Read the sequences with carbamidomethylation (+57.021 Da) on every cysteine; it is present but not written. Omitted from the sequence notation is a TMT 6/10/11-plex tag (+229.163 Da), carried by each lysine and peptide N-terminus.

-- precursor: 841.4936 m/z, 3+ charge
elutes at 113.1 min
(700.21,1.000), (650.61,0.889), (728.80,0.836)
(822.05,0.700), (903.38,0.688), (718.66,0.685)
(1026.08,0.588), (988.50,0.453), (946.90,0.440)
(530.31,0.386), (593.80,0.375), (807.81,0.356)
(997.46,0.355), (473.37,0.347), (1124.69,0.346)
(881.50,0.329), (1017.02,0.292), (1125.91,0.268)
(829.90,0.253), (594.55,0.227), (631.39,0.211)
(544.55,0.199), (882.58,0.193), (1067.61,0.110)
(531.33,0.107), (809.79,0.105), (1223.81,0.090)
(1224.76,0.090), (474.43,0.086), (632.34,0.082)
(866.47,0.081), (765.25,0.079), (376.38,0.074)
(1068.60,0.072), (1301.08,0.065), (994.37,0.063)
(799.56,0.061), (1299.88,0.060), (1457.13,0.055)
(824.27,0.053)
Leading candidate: KVNASEVIVGWYSTGPK (99%)
PTMs: only the fixed ones
Theoretical neutral mass: 2521.4513 Da
Error: +3.0 ppm
Share of listed intensity explained: 70%
Bonds covered: 11 of 16
Source protein: 26S proteasome non-ATPase regulatory subunit 7 B (PAPYR_5107, A0ABQ8UIJ9)
Protein's organism: Paratrimastix pyriformis
Observed mass: 2521.459 Da
Residues the ladder does not order: K1-E6
Identified fragments: 376.38 y(1) | 473.37 y(2) | 474.43 y(2) isotope | 530.31 y(3) | 531.33 y(3) isotope | 544.55 b(6) 2+ | 593.80 b(7) 2+ | 631.39 y(4) | 632.34 y(4) isotope | 650.61 b(8) 2+ | 700.21 b(9) 2+ | 718.66 y(11) 2+ | 728.80 b(10) 2+ | 881.50 y(6) | 882.58 y(6) isotope | 903.38 b(12) 2+ | 946.90 b(13) 2+ | 997.46 b(14) 2+ | 1017.02 b(15)-H2O 2+ or b(15)-NH3 2+ | 1067.61 y(7) | 1068.60 y(7) isotope | 1124.69 y(8) | 1223.81 y(9) | 1299.88 b(8)

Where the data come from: The material is from Paratrimastix pyriformis. Conditions of this sample: material: cells; tmt channels: differential centrifugation subcellular fractions (LOPIT). Proteins were subjected to digestion with trypsin. Acquisition: CID on Orbitrap Fusion. Fragment tolerance: 0.5 m/z.